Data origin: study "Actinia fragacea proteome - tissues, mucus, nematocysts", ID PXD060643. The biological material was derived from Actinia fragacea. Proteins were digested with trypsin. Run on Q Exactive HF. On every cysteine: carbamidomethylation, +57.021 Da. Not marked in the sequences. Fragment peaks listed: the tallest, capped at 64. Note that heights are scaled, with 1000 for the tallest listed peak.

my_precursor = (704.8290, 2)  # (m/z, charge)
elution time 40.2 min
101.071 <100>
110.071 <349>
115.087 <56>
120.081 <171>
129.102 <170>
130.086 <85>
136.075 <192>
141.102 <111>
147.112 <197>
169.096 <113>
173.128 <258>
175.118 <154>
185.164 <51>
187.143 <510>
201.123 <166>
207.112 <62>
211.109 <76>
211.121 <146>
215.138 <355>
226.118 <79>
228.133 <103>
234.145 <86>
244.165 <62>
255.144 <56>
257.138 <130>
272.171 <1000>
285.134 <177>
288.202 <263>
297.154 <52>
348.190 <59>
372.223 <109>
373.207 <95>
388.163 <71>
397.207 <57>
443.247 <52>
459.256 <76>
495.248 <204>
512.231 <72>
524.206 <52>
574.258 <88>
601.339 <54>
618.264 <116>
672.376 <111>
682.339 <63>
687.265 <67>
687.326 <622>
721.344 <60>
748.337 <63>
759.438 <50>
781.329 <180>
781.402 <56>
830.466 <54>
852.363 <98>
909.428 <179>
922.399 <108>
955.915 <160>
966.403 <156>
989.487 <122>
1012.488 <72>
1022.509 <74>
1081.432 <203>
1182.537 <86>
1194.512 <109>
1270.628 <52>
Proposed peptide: TLIDNAYACDPR
Confidence: 99%
Modified residues: only the fixed ones | Elemental formula: C59H93N17O21S | Monoisotopic mass: 1407.6453 Da | Precursor error: -1.3 ppm | Cleavages seen: 8 of 11 | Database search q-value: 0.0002
Marked peaks: {"136.08": "imm Y", "175.12": "y1", "187.14": "a2", "215.14": "b2", "255.14": "y2-17", "272.17": "y2", "443.25": "b4", "618.26": "y5", "781.33": "y6", "852.36": "y7", "966.40": "y8", "1081.43": "y9", "1194.51": "y10"}
Further peaks fit a co-eluting peptide: INCLSTDFSPQK, charge 2, m/z 705.34; its peaks: y1 147.11, b2 228.13, y3 372.22, b3 388.16, y4 459.26, y6 721.34, y8 909.43, y9 1022.51, y10 1182.54